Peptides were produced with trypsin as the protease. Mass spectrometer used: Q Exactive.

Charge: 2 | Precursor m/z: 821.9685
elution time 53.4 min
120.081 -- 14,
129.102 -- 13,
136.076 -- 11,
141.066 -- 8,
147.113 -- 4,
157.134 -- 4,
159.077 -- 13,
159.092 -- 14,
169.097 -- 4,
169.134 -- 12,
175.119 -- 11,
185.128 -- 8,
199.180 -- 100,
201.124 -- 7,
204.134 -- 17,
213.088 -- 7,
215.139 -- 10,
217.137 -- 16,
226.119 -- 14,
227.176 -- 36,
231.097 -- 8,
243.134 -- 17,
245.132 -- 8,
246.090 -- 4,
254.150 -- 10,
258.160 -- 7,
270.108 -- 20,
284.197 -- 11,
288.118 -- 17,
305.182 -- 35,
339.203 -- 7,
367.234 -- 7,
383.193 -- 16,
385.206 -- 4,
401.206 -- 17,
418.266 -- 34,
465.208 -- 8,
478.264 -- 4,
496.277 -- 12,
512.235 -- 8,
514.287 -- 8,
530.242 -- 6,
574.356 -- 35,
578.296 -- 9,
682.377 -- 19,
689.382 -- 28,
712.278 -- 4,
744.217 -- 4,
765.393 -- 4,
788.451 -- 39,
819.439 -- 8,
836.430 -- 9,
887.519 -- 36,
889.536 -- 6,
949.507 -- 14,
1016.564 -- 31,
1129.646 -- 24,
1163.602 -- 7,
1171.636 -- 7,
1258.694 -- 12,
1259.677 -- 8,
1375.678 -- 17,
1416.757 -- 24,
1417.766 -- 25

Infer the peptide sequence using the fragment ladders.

Taking the precursor at m/z 821.9685 with its charge of 2+, we get a neutral mass of 1641.922 Da.

In the y series, reading runs from the C-terminus and begins at water plus a proton (19.018):
y1 147.113: +128.095 = K
y2 204.134: +57.021 = G
y3 305.182: +101.048 = T
y4 418.266: +113.084 = L/I
y? 574.356: +156.090 = a gap that may be R, or G + V (this step gives no order)
y? 689.382: +115.026 = D
y? 788.451: +99.069 = V
y? 887.519: +99.068 = V
y? 1016.564: +129.045 = E
y? 1129.646: +113.082 = L/I
y? 1258.694: +129.048 = E
y? 1416.757: +158.063 = a gap that may be A + S, or G + T (this step gives no order)
Interval from the last y ion to the full peptide (MH+): 226.17 = perhaps L/I + L/I

For the b series, read from the N-terminus and start from a proton (1.007):
b2 227.176: +226.169 = perhaps L/I + L/I
b3 284.197: +57.021 = G
b5 514.287: +230.090 = a gap that may be E + T, or M + V (this step gives no order)

Given the precursor mass, the b ion at 284.197 and the y ion at 1258.694 break bonds that are 101.05 apart: T

Reading, N- to C-terminus: [226.169]GTELEVVD[156.090]LTGK (unresolved stretches are given as masses). L is written for L/I.

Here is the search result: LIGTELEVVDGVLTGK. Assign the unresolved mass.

The gap of 226.169 is LI, calculated 226.168.
The gap of 156.090 is GV, calculated 156.090.
The peptide's calculated mass is 1641.919 Da.

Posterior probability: 99%
Ions assigned: 199.180 a2; 788.451 y8; 887.519 y9; 227.176 b2; 305.182 y3; 574.356 y6; 418.266 y4; 1016.564 y10; 689.382 y7; 1417.766 y14 iso1; 1129.646 y11; 1416.757 y14; 270.108 internal-GTE-H2O; 204.134 y2; 243.134 internal-EL; 288.118 internal-GTE; 401.206 internal-IGTE; 129.102 y1-H2O; 159.077 internal-GT; 496.277 b5-H2O; 1258.694 y12; 284.197 b3; 215.139 internal-LT; 514.287 b5; 141.066 internal-GT-H2O; 231.097 internal-TE; 367.234 b4-H2O; 213.088 internal-TE-H2O; 147.113 y1; 385.206 internal-DGVL